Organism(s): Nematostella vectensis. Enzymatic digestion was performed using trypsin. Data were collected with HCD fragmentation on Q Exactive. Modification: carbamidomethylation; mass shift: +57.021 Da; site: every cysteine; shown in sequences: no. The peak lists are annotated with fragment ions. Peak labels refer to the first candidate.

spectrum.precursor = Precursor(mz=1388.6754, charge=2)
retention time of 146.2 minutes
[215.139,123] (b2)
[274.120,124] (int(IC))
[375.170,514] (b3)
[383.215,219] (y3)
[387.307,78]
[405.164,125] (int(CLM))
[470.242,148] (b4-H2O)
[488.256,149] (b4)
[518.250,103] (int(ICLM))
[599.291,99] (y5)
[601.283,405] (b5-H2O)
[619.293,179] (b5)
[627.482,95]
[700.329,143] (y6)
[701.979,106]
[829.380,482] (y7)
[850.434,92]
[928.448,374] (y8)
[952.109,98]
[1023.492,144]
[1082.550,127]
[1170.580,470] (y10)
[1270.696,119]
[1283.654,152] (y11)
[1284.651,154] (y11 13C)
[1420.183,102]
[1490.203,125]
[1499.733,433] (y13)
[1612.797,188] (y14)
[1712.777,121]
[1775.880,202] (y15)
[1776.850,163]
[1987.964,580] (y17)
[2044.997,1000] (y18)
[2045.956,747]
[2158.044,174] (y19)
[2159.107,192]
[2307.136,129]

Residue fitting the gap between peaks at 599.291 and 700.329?
The difference is 101.038, which corresponds to threonine (T), residue mass 101.048.

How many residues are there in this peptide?
24 amino acid residues.

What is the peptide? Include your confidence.
TICLMLGPDYITDLLEVETTDHAR, 99%

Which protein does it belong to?
Major vault protein (NEMVEDRAFT_v1g238247, A7RH80), residues 592 to 615.